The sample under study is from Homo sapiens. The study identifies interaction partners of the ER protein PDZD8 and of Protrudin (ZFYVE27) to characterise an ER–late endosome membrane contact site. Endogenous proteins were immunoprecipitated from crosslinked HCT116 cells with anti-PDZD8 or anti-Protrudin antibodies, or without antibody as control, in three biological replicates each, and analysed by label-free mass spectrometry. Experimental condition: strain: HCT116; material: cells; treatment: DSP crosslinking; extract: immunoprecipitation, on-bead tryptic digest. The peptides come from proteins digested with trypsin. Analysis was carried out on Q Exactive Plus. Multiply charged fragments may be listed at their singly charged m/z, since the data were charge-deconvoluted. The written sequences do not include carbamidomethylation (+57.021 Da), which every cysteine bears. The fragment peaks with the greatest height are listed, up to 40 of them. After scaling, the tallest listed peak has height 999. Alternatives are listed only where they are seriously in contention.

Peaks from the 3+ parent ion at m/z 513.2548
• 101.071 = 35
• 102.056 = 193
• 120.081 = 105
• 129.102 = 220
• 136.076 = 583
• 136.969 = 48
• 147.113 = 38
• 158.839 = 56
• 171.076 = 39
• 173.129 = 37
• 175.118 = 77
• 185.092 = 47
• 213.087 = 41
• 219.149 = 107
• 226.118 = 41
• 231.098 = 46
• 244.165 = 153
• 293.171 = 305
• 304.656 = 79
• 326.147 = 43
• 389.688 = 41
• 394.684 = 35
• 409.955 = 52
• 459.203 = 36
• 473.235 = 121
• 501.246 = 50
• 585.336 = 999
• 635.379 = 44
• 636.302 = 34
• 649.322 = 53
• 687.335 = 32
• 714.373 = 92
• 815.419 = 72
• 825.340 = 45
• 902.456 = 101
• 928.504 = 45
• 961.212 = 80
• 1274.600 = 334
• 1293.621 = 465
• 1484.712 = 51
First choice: N(+0.98)KQTYSTEPNNLK [weak, 60%] / NKQ(+0.98)TYSTEPNNLK [very weak, 35%]
The doubt is over which residue is modified.
Protein match: Large ribosomal subunit protein eL28 (RPL28, P46779) | Location: 21-33
Matched peaks for the leading candidate: 101.071 = immonium Q, 102.056 = immonium E, 129.102 = y1-H2O, 136.076 = immonium Y, 147.113 = y1, 213.087 = internal TE-H2O, 226.118 = b2-H2O, 231.098 = internal TE, 293.171 = y5++, 326.147 = internal PNN, 473.235 = b4, 585.336 = y5, 636.302 = b5, 714.373 = y6, 815.419 = y7, 902.456 = y8